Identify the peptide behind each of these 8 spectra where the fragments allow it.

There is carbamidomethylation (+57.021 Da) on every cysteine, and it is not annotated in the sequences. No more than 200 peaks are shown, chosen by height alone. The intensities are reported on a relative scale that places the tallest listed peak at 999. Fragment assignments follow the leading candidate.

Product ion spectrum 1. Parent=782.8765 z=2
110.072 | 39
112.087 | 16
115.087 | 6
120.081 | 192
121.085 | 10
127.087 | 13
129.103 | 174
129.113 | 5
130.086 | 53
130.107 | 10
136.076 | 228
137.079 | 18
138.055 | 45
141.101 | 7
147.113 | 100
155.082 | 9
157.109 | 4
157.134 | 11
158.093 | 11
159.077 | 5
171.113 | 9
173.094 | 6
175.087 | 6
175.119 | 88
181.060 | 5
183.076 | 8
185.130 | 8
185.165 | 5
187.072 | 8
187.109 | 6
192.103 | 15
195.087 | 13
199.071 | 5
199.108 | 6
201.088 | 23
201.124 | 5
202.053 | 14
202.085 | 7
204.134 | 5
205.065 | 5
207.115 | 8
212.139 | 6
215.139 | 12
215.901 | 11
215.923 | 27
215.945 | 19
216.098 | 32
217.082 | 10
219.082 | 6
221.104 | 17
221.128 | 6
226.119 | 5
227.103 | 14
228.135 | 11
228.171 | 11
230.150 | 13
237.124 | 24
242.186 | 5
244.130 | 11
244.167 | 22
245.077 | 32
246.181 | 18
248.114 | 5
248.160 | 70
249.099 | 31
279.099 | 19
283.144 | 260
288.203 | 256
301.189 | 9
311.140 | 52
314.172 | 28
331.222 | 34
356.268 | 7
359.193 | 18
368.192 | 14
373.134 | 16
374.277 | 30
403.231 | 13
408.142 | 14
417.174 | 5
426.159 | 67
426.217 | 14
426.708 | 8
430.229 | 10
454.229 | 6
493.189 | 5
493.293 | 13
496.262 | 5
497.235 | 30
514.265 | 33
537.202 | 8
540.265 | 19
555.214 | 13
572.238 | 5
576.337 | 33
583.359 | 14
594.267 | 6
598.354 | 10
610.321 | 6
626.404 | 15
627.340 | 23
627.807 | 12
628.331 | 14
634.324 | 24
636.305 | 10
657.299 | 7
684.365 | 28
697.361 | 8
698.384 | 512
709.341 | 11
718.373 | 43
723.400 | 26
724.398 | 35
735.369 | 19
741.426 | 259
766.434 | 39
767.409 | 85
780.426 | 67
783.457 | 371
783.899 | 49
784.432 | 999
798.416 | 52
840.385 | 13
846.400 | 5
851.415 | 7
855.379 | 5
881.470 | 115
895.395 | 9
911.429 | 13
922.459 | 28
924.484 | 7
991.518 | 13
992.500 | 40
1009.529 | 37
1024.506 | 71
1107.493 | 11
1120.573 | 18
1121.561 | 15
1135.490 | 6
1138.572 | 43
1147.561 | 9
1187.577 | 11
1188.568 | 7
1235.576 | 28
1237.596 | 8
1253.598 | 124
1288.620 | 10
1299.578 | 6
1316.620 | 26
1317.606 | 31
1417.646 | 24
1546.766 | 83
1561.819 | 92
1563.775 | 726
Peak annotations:
147.11 y1 +K
246.18 y2 +V
374.28 y3 +K
576.34 y5 +SD
723.40 y6 +F
780.43 y7 +G
881.47 y8 +T
1009.53 y9 +Q
1138.57 y10 +E
1253.60 y11 +D
311.14 b2 +FY
426.16 b3 +D
555.21 b4 +E
1417.65 b12
129.10 y1-H2O
130.09 y1-NH3
228.17 y2-H2O
356.27 y3-H2O
991.52 y9-H2O
992.50 y9-NH3
496.26 y9-H2O^2
1120.57 y10-H2O
1121.56 y10-NH3
1235.58 y11-H2O
537.20 b4-H2O
283.14 a2
373.13 int(DEQ)
408.14 int(YDE)
430.23 int(SDKV)
120.08 imm. F
136.08 imm. Y
121.09 imm. F isotope
130.11 y1-H2O isotope
137.08 imm. Y isotope
724.40 y6 isotope
Suggested sequence: FYDEQTGFSDKVK selected as M+1
Confidence: probable
Modified residues: none | Calculated mass: 1562.7253 Da | Intensity explained: 27% | Bonds covered: 10 of 12 | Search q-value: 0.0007 | Protein match: chitinase (LOC100841716, I1HTL6) | Taxon: Brachypodium distachyon

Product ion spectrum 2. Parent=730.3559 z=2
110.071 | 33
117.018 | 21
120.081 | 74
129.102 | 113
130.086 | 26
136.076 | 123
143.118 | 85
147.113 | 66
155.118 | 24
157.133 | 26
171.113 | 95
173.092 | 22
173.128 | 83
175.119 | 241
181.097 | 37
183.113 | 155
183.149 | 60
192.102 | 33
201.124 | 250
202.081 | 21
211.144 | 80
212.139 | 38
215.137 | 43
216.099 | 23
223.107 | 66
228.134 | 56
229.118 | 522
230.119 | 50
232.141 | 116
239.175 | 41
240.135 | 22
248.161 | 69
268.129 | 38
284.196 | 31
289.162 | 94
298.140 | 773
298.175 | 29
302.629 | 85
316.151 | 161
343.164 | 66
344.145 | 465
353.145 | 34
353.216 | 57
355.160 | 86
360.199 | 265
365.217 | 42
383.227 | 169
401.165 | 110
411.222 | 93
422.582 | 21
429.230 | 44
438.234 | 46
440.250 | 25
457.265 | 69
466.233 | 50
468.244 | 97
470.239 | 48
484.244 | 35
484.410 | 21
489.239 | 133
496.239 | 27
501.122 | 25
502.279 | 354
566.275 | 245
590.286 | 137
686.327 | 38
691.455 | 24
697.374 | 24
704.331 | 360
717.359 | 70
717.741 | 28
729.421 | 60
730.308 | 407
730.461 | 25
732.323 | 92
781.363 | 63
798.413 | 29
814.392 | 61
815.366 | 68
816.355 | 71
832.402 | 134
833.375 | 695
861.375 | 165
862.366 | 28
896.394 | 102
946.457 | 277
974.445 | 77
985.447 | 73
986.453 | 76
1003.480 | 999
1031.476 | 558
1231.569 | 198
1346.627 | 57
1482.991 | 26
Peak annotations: none
Suggested sequence: none found

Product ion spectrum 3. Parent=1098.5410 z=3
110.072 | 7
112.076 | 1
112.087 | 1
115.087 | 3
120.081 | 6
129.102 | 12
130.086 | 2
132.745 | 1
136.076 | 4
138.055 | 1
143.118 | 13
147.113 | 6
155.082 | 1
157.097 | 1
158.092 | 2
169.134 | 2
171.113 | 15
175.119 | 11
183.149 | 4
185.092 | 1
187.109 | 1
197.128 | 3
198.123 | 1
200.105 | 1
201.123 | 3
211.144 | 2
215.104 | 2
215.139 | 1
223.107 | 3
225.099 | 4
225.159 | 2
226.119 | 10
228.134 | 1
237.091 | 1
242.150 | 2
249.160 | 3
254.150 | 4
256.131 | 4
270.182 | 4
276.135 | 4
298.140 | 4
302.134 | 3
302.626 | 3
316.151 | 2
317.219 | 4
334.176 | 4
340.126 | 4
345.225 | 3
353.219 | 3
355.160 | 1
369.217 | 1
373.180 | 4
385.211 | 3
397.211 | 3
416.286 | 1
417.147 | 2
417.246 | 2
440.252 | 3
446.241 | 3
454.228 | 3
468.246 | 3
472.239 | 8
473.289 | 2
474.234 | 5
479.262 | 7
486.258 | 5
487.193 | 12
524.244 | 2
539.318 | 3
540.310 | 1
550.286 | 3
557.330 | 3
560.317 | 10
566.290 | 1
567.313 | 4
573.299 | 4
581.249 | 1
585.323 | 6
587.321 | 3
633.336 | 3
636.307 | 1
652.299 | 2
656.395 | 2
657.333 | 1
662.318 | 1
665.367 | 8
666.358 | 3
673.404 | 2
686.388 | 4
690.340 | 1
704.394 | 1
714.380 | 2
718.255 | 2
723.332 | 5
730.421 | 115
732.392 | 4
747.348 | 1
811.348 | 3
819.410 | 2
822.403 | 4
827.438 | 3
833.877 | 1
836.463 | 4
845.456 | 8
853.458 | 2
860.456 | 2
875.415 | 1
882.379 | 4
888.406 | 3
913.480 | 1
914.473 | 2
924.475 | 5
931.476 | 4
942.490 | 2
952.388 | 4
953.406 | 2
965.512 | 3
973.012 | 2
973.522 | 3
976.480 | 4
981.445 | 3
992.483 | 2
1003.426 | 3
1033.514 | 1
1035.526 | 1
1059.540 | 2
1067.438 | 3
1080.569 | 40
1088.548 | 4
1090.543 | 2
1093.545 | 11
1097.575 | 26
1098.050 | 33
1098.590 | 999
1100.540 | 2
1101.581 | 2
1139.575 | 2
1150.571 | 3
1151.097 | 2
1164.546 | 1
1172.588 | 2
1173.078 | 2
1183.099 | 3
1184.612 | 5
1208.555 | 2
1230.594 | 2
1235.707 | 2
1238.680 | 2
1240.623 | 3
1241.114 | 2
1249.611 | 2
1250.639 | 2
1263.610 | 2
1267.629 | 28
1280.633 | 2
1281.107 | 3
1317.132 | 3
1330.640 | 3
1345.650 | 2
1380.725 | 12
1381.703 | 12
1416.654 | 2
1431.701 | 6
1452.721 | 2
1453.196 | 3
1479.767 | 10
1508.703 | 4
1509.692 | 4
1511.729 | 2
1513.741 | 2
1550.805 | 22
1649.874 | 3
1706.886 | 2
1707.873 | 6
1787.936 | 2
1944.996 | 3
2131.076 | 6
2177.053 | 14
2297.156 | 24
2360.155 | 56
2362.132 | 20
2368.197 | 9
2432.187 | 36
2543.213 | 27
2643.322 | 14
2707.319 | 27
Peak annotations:
175.12 y1 +R
345.23 y3 +GL
473.29 y4 +Q
560.32 y5 +S
673.40 y6 +I
836.46 y7 +Y
965.51 y8 +E
1093.55 y9 +Q
1267.63 y11 +SS
1380.73 y12 +L
1479.77 y13 +V
1550.81 y14 +A
1649.87 y15 +V
1945.00 y18 +GTH
973.01 y18^2
2432.19 y23
1280.63 y24^2 +Q
2707.32 y25 +F
1511.73 y28^2 +DSL
171.11 b2 +GI
270.18 b3 +V
385.21 b4 +D
472.24 b5 +S
585.32 b6 +L
732.39 b7 +F
860.46 b8 +Q
931.48 b9 +A
158.09 y1-NH3
1249.61 y11-H2O
2297.16 y22-CH4SO
1172.59 y22-NH3^2
2368.20 y23-CH4SO
2543.21 y24-NH3
2643.32 y25-CH4SO
1345.65 y25-NH3^2
454.23 b5-H2O
567.31 b6-H2O
714.38 b7-H2O
913.48 b9-H2O
914.47 b9-NH3
143.12 a2
557.33 a6
704.39 a7
298.14 int(DSL-H2O)
302.13 int(VDS)
316.15 int(DSL)
417.15 int(PM[Oxidation]GD)
110.07 imm. H
112.09 imm. R-NH3
120.08 imm. F
136.08 imm. Y
973.52 y18^2 isotope
Suggested sequence: GIVDSLFQAPM[Oxidation]GDGTHVAVLSSQEYISQGLR selected as M+2
Confidence: favoured
Runners-up: GIVDSLFQ[Deamidated]APM[Oxidation]GDGTHVAVLSSQEYISQGLR selected as M+1 [outside chance]
The 1 Da shift has two readings: isotope or deamidation.
Protein match: Ribulose bisphosphate carboxylase/oxygenase activase, chloroplastic (LOC100836073, I1IJ15) | Taxon: Brachypodium distachyon

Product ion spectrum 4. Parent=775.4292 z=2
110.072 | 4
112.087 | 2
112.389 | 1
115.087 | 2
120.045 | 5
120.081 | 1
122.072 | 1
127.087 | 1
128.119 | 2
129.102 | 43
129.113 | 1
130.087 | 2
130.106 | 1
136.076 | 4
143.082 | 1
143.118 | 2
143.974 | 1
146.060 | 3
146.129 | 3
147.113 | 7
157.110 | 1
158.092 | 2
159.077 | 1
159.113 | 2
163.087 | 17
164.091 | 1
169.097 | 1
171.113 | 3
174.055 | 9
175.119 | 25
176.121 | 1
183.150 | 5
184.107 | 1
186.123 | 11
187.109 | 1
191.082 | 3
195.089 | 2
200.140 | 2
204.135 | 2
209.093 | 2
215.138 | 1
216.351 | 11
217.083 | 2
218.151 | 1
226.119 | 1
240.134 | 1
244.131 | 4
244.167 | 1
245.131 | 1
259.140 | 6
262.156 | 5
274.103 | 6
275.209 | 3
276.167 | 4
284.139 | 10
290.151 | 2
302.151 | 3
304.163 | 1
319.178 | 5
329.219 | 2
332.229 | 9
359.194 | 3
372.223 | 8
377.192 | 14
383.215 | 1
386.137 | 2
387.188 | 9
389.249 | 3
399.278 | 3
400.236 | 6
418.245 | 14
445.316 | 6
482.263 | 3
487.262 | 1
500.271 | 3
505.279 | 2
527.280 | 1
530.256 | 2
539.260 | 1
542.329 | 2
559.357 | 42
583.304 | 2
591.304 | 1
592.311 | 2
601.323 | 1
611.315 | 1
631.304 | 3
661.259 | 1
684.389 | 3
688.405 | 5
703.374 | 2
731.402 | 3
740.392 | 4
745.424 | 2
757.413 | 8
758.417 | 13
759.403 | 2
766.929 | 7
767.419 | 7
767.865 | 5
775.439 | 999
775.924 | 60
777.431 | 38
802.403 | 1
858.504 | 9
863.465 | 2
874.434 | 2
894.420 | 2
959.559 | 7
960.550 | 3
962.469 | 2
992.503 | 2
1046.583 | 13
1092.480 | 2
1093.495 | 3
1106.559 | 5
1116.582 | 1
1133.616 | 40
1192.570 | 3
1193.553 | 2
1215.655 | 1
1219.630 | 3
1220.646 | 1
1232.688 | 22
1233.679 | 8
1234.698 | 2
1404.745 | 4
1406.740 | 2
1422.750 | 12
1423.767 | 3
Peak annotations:
147.11 y1 +K
275.21 y2 +K
332.23 y3 +G
445.32 y4 +I
559.36 y5 +N
688.41 y6 +E
858.50 y8 +GI
959.56 y9 +T
1046.58 y10 +S
1133.62 y11 +S
1232.69 y12 +V
129.10 y1-H2O
130.09 y1-NH3
542.33 y5-NH3
1116.58 y11-NH3
359.19 int(STGI)
130.11 y1-H2O isotope
Suggested sequence: KWVSSTGIENIGKK selected as M+3
Confidence: probable
Modified residues: none | Calculated mass: 1545.8515 Da | Intensity explained: 13% | Bonds covered: 11 of 13 | Protein match: Ribulose bisphosphate carboxylase/oxygenase activase, chloroplastic (LOC100836073, I1IJ15) | Taxon: Brachypodium distachyon

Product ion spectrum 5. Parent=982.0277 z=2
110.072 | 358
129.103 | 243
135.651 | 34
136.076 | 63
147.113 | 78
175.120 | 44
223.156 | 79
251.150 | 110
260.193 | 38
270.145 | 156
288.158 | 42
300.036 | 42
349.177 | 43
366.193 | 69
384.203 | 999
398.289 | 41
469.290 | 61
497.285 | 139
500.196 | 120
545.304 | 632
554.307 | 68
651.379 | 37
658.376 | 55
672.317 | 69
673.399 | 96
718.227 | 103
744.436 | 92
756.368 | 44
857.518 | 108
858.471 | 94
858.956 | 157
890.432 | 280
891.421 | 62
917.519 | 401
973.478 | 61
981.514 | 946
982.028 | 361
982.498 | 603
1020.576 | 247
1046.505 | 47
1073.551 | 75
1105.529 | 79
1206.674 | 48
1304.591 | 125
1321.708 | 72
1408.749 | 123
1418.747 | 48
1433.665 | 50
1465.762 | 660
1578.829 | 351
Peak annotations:
175.12 y1 +R
349.18 y3 +SS
545.30 y5 +PV
673.40 y6 +K
744.44 y7 +A
857.52 y8 +L
1020.58 y9 +Y
1206.67 y11 +SV
1321.71 y12 +D
1408.75 y13 +S
1465.76 y14 +G
1578.83 y15 +L
384.20 b3 +FVH
497.29 b4 +L
554.31 b5 +G
756.37 b7 +SD
1105.53 b10 +SVY
366.19 b3-H2O
469.29 a4
223.16 int(HL-CO)
251.15 int(HL)
110.07 imm. H
136.08 imm. Y
Suggested sequence: FVHLGSDSVYLAKPVSSR selected as M+1
Confidence: secure
Modified residues: none | Calculated mass: 1961.0371 Da | Intensity explained: 51% | Bonds covered: 12 of 17 | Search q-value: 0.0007 | Protein match: Plastocyanin-like domain-containing protein (LOC100839694, I1HBL0) | Taxon: Brachypodium distachyon

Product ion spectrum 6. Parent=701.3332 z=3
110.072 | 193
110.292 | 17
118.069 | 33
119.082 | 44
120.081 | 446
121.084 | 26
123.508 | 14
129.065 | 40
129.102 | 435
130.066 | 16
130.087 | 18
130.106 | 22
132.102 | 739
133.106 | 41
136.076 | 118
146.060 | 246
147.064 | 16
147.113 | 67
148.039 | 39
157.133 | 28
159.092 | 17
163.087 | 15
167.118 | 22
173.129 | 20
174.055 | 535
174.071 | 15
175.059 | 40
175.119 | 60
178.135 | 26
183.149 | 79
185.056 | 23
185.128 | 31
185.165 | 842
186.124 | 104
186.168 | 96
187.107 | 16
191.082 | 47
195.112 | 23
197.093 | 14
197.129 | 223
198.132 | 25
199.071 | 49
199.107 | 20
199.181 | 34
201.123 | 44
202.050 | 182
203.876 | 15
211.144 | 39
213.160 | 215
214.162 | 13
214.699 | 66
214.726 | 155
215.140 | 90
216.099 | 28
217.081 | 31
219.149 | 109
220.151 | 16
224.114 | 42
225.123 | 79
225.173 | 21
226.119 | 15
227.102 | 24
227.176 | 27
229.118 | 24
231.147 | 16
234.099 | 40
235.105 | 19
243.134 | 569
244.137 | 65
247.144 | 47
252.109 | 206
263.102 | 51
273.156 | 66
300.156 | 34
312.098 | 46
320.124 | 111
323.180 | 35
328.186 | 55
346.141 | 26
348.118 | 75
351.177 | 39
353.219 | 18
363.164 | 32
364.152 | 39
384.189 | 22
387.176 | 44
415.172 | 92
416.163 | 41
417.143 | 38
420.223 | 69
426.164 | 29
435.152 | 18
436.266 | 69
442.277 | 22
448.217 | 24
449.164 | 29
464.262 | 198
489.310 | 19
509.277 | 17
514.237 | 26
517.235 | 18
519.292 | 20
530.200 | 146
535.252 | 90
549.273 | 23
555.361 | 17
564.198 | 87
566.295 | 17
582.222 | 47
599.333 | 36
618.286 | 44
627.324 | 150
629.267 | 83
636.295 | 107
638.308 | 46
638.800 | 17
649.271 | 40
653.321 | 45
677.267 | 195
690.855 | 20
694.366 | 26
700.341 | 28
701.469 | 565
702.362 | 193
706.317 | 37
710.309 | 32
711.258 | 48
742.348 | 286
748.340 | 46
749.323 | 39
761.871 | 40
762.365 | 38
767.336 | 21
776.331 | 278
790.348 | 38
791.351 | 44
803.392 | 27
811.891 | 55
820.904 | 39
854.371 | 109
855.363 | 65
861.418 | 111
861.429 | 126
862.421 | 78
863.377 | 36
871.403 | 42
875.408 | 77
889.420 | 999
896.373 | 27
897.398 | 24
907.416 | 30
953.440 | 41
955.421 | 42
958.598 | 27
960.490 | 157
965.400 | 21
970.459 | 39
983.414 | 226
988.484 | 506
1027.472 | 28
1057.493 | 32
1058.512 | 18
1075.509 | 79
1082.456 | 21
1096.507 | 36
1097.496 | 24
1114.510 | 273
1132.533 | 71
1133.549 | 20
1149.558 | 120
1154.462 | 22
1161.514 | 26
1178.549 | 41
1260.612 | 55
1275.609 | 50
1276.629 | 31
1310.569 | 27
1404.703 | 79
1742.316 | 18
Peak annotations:
132.10 y1 +L
970.46 y7
1027.47 y8 +G
514.24 y8^2
1114.51 y9 +S
213.16 b2 +LV
464.26 b5 +GGH
627.32 b6 +Y
742.35 b7 +D
889.42 b8 +F
988.48 b9 +V
1075.51 b10 +S
1132.53 b11 +G
1260.61 b12 +K
761.87 b14^2 +FD
243.13 y2-H2O
677.27 y5-H2O
953.44 y7-NH3
1096.51 y9-H2O
1097.50 y9-NH3
871.40 b8-H2O
1057.49 b10-H2O
803.39 b15-H2O^2
185.17 a2
436.27 a5
599.33 a6
861.43 a8
960.49 a9
186.12 int(GK)
187.11 int(VS)
199.07 int(DT-H2O)
217.08 int(DT)
219.15 int(FV-CO)
247.14 int(FV)
252.11 int(GGH)
263.10 int(DF)
273.16 int(SGK)
320.12 int(TW[Dioxidation])
346.14 int(FDT-H2O)
348.12 int(W[Dioxidation]E)
351.18 int(VGGH)
364.15 int(FDT)
415.17 int(GGHY)
417.14 int(DTW[Dioxidation]-H2O)
420.22 int(SGKF)
426.16 int(YDF)
435.15 int(DTW[Dioxidation])
448.22 int(GKFD)
449.16 int(TW[Dioxidation]E)
582.22 int(FDTW[Dioxidation])
110.07 imm. H
120.08 imm. F
136.08 imm. Y
159.09 imm. W
121.08 imm. F isotope
133.11 y1 isotope
186.17 a2 isotope
214.16 b2 isotope
220.15 int(FV-CO) isotope
244.14 y2-H2O isotope
Suggested sequence: LVGGHYDFVSGKFDTW[Dioxidation]EL
Confidence: probable
Modified residues: dioxidation on W16 | Calculated mass: 2100.9793 Da | Intensity explained: 53% | Bonds covered: 11 of 17 | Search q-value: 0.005 | Protein match: Carbonic anhydrase (LOC100834303, A0A0Q3GCH7) | Taxon: Brachypodium distachyon

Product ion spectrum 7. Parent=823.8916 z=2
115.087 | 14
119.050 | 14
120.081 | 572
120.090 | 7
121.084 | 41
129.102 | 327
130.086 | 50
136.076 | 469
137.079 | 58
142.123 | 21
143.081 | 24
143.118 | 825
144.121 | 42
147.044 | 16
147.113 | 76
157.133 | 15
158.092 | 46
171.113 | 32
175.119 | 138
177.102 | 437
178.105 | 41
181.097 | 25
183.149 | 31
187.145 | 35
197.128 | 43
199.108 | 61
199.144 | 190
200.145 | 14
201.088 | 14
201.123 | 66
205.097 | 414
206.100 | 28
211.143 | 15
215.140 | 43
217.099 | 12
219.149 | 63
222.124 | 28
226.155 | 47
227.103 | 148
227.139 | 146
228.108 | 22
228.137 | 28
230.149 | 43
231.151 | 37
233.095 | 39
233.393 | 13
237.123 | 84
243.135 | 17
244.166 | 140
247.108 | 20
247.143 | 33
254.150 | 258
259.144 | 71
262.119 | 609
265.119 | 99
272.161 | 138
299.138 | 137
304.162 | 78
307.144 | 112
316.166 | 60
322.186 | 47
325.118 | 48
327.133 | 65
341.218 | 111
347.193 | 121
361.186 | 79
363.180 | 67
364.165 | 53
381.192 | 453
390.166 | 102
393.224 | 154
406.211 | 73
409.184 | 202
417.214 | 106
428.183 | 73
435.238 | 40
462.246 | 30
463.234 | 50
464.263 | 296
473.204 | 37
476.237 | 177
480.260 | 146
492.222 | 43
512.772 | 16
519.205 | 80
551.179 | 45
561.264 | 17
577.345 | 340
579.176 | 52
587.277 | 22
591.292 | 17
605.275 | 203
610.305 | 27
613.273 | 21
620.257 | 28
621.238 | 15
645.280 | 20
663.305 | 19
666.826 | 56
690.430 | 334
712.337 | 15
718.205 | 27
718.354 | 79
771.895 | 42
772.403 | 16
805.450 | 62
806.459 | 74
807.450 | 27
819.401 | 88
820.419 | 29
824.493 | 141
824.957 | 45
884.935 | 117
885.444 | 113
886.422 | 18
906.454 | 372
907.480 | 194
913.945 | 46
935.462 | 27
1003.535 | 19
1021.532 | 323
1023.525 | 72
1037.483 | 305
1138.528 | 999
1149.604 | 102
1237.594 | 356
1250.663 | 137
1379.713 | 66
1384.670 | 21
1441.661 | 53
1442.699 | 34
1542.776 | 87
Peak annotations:
147.11 y1 +K
347.19 y3 +AE
476.24 y4 +E
605.28 y5 +E
718.35 y6 +I
819.40 y7 +T
906.45 y8 +S
1037.48 y9 +M
1138.53 y10 +T
1237.59 y11 +V
1384.67 y12 +F
1441.66 y13 +G
205.10 b2 +GF
262.12 b3 +G
409.18 b4 +F
129.10 y1-H2O
130.09 y1-NH3
587.28 y5-H2O
561.26 y10-NH3^2
610.31 y11-H2O^2
712.34 y13-H2O^2
591.29 b6-H2O
177.10 a2
381.19 a4
120.08 imm. F
121.08 imm. F isotope
178.11 a2 isotope
206.10 b2 isotope
Suggested sequence: GFGFVTMSTIEEAEK selected as M+1
Confidence: secure
Modified residues: none | Calculated mass: 1644.7705 Da | Intensity explained: 42% | Bonds covered: 12 of 14 | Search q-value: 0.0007 | Protein match: RRM domain-containing protein (LOC100823320, I1ISY2) | Taxon: Brachypodium distachyon

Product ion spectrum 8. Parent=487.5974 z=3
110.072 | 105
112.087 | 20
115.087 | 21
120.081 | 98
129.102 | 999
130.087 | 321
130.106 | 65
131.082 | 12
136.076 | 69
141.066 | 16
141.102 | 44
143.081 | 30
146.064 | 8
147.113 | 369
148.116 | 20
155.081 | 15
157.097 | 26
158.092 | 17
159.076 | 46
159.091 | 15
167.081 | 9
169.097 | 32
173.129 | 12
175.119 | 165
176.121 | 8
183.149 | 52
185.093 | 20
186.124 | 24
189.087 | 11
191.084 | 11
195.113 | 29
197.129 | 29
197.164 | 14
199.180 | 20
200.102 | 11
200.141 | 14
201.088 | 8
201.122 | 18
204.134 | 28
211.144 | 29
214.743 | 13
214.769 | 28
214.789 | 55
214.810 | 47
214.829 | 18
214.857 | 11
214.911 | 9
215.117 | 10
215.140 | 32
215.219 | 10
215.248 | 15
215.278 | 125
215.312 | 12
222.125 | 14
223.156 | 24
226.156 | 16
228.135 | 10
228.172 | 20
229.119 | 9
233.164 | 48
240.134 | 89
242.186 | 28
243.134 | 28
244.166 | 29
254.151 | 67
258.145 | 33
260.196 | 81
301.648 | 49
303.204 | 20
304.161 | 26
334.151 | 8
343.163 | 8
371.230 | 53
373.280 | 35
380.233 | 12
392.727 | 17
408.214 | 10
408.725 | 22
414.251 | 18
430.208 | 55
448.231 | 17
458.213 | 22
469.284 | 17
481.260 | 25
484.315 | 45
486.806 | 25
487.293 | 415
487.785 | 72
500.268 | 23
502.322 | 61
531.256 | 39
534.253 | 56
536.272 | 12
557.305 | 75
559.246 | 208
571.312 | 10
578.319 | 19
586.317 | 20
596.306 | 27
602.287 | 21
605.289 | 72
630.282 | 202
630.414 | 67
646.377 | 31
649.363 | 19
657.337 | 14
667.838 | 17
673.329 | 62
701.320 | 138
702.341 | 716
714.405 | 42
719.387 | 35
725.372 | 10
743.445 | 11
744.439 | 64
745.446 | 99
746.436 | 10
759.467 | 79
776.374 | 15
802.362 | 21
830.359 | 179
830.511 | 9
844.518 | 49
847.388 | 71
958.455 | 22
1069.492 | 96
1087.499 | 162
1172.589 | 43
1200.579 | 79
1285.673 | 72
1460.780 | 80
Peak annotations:
147.11 y1 +K
260.20 y2 +L
373.28 y3 +I
502.32 y4 +E
630.41 y5 +K
759.47 y6 +E
380.23 y6^2
159.08 b2 +AS
158.09 b3^2 +R
430.21 b4 +D
559.25 b5 +E
630.28 b6 +A
701.32 b7 +A
830.36 b8 +E
958.46 b9 +K
1087.50 b10 +E
1200.58 b11 +I
657.34 b12^2 +L
129.10 y1-H2O
130.09 y1-NH3
242.19 y2-H2O
484.32 y4-H2O
371.23 y6-H2O^2
141.07 b2-H2O
1069.49 b10-H2O
131.08 a2
602.29 a6
673.33 a7
802.36 a8
1172.59 a11
481.26 precursor-H2O^3
500.27 int(EKEI)
112.09 imm. R-NH3
130.11 y1-H2O isotope
148.12 y1 isotope
Suggested sequence: ASRDEAAEKEILK selected as M+1
Confidence: secure
Modified residues: none | Calculated mass: 1458.7678 Da | Intensity explained: 47% | Bonds covered: 11 of 12 | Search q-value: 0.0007 | Protein match: Peptidase M16C associated domain-containing protein (LOC100836872, I1IEX5) | Taxon: Brachypodium distachyon

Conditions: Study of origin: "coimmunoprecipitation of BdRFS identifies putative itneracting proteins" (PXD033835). Organism: Brachypodium distachyon. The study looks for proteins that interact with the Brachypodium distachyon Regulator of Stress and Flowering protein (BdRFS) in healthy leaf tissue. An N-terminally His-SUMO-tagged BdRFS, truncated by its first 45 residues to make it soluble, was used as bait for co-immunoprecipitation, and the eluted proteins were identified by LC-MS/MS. enzyme=trypsin. Instrument = Q Exactive HF. Fragment peaks have been charge-reduced to 1+ wherever their charge could be determined.